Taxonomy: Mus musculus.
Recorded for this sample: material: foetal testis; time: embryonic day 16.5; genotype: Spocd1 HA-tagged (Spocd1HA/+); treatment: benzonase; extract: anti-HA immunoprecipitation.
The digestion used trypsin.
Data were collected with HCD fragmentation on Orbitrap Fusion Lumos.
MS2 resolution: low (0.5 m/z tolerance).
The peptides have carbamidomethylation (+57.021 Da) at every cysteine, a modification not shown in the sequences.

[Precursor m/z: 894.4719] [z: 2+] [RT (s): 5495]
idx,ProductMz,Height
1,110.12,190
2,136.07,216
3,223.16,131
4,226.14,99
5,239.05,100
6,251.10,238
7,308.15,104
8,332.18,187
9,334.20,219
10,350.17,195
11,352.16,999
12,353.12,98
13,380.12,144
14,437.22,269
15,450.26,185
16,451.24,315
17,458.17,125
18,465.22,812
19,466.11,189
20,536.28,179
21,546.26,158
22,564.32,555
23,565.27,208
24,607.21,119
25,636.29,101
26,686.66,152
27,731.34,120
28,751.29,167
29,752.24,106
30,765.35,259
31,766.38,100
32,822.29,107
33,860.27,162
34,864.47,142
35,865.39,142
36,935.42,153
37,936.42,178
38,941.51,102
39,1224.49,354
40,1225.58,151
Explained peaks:
mz,ion
607.21,y5
822.29,y7 +SQ
1224.49,y11
352.16,b3 +ITH
465.22,b4 +L
564.32,b5 +V
334.20,b3-H2O
546.26,b5-H2O
437.22,a4
536.28,a5
110.12,imm(H)
353.12,b3 isotope
466.11,b4 isotope
565.27,b5 isotope
1225.58,y11 isotope
Best candidate: ITHLVPGTFSQLESMK, 90%
PTMs: none
Elemental formula: C80H130N20O24S
Monoisotopic mass: 1786.9288 Da
Share of listed intensity explained: 54%
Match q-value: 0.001
Source protein: Peroxidasin homolog (Pxdn, Q3UQ28)
Position in protein: 167-182
Organism: Mus musculus
Observed mass: 1786.929 Da